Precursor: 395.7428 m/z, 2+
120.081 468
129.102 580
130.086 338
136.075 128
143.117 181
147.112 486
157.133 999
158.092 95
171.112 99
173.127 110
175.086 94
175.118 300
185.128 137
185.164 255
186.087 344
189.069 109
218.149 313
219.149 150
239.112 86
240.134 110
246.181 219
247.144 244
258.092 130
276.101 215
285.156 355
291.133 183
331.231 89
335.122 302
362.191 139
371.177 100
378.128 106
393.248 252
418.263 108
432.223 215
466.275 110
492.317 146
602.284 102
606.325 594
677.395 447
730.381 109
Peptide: LGQVFVK
How sure: 98%
PTMs: none
Formula: C38H63N9O9
Bonds covered: 6 of 6
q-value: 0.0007
Peak labels:
immonium F: 120.08
y1-H2O: 129.10
y1-NH3: 130.09
a2: 143.12
y1: 147.11
b2: 171.11
y2: 246.18
GQV internal: 285.16
y3: 393.25
GQVF internal: 432.22
y4: 492.32
y6: 677.40

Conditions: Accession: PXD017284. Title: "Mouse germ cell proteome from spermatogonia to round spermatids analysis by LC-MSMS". Taxon: Mus musculus. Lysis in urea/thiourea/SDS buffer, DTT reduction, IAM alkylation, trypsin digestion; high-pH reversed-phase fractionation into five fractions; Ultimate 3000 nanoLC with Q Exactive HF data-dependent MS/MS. Sample conditions: material: male germ cells; fraction: fraction 5. The protease here was trypsin. Run on Q Exactive HF, fragmented with HCD.